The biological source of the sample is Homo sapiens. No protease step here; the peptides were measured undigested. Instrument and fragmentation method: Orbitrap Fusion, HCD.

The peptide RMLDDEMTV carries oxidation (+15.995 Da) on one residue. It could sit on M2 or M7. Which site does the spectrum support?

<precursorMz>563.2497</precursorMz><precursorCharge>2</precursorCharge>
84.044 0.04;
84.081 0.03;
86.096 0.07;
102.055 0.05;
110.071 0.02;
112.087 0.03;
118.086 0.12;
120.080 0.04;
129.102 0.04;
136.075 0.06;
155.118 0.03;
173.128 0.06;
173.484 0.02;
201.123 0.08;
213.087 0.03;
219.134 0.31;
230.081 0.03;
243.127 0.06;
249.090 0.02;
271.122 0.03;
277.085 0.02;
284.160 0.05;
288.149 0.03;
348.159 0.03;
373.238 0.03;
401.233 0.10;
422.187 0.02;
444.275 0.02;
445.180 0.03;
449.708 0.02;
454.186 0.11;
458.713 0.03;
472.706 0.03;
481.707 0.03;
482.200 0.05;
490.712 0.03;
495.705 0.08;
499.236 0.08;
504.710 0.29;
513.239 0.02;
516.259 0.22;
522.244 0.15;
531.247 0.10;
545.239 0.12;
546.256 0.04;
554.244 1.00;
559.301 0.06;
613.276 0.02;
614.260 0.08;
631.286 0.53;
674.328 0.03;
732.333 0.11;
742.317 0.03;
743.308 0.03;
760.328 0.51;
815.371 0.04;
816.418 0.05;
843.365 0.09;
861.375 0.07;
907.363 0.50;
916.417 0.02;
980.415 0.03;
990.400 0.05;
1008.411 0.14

Modification at M7 explains b(4) at 516.259, b(5) at 631.286 and b(6) at 760.328; modification at M2 does not. RMLDDEM[Oxidation]TV, with M7 as the site.

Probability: 99%
What each peak is: 84.044 [E-H2O immonium], 86.096 [L/I immonium], 102.055 [E immonium], 112.087 [R-NH3 immonium], 118.086 [y(1)], 201.123 [y(2)-H2O], 219.134 [y(2)], 249.090 [M[Oxidation]T internal], 271.122 [b(2)-NH3], 277.085 [EM[Oxidation] internal], 288.149 [b(2)], 348.159 [y(3)-H2O], 373.238 [a(3)], 401.233 [b(3)], 445.180 [b(7)-H2O++], 454.186 [b(7)++], 495.705 [b(8)-H2O++], 499.236 [b(4)-NH3], 504.710 [b(8)++], 516.259 [b(4)], 531.247 [precursor-CH4SO++], 554.244 [precursor-H2O++], 613.276 [b(5)-H2O], 614.260 [b(5)-NH3], 631.286 [b(5)], 732.333 [a(6)], 742.317 [b(6)-H2O], 743.308 [b(6)-NH3], 760.328 [b(6)], 843.365 [b(7)-CH4SO], 907.363 [b(7)], 980.415 [a(8)], 990.400 [b(8)-H2O], 1008.411 [b(8)]